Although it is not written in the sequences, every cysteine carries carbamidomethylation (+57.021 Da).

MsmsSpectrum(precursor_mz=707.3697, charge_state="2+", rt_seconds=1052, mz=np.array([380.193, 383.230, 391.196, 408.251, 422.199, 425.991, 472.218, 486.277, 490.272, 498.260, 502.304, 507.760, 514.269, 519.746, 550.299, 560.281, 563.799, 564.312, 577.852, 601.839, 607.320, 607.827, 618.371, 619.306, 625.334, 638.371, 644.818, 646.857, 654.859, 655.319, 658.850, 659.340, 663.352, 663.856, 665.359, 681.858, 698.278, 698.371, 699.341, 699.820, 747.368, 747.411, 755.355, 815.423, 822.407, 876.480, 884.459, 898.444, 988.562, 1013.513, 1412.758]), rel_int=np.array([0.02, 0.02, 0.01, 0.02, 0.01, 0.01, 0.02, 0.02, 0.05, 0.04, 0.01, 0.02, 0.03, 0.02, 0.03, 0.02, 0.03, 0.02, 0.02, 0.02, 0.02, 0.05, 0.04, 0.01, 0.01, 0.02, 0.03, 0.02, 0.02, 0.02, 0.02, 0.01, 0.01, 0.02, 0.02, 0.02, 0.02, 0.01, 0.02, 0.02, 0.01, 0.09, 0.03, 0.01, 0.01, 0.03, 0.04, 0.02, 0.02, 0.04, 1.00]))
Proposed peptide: SLSLEHEKVESR
Conf.: fairly confident, 90%
Modified residues: none; Formula: C59H100N18O22; Calculated monoisotopic mass: 1412.7260 Da; Backbone bonds with an ion: 9 of 11; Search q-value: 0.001; Measured neutral mass: 1412.725 Da
Fragment assignments: 747.411 = y6, 490.272 = y4, 618.371 = y5, 884.459 = y7, 1013.513 = y8, 498.260 = y8-H2O++, 563.799 = y9++, 663.856 = y11++, 607.320 = y10++, 654.859 = y11-H2O++, 383.230 = b4-H2O, 698.371 = precursor-H2O++, 391.196 = y3

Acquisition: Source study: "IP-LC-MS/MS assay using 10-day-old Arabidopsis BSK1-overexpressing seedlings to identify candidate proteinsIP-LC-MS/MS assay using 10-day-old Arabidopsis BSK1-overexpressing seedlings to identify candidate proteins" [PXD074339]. In terms of species, the sample is from Arabidopsis thaliana. Recorded for this sample: material: seedlings; time: 10 days; extract: anti-GFP immunoprecipitation. The protein sample was treated with trypsin for digestion. Fragment spectra were generated by CID and measured on timsTOF Pro.